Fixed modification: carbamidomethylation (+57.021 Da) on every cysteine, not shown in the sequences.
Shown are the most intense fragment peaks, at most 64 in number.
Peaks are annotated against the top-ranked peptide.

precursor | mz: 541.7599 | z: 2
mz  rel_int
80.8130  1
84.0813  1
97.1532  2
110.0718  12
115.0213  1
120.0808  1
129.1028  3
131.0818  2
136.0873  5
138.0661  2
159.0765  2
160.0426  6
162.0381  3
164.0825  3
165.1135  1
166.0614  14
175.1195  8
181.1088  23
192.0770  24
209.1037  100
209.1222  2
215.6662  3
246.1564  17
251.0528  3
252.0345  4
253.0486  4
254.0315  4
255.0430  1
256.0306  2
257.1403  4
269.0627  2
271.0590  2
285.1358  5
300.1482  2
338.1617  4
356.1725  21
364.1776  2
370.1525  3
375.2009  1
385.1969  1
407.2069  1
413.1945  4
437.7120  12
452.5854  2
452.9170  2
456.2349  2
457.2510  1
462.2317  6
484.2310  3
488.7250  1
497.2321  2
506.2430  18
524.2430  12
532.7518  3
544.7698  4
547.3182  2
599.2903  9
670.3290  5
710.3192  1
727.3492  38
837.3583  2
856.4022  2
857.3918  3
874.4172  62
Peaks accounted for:
* 110.0718 = immonium H
* 120.0808 = immonium F
* 175.1195 = y1
* 181.1088 = a2
* 209.1037 = b2
* 246.1564 = y2
* 257.1403 = internal HF-CO
* 285.1358 = internal HF
* 300.1482 = y5^2
* 338.1617 = b3-H2O
* 356.1725 = b3
* 364.1776 = y7^2
* 375.2009 = y3
* 385.1969 = a4
* 413.1945 = b4
* 437.7120 = y8^2
* 456.2349 = a5
* 462.2317 = y4
* 484.2310 = b5
* 497.2321 = y9-H2O^2
* 506.2430 = y9^2
* 532.7518 = precursor-H2O^2
* 599.2903 = y5
* 670.3290 = y6
* 710.3192 = y7-NH3
* 727.3492 = y7
* 837.3583 = b8
* 856.4022 = y8-H2O
* 857.3918 = y8-NH3
* 874.4172 = y8
Candidate sequences: {"AHFGAHSEAR": "almost certain, 99%"}
Modifications: none | Formula: C46H67N17O14 | Precursor mass error: -0.1 ppm | Cleavages seen: 9 of 9 | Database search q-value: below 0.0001 | Protein: 50S ribosomal protein L24, chloroplastic (Esi_0091_0005, D7G8N0) | Position in protein: 43-52 | Species: Ectocarpus siliculosus | Neutral mass: 1081.505 Da | Order not shown by the fragments: none

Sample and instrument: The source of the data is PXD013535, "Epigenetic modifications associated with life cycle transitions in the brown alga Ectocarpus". Organism(s): Ectocarpus siliculosus. Conditions of this sample: strain: Ec32; material: histones from isolated nuclei; extract: acid-extracted histones, SDS-PAGE gel band, protease digest. The proteins were cleaved with trypsin. Mass spectrometer Q Exactive HF-X, fragmentation HCD.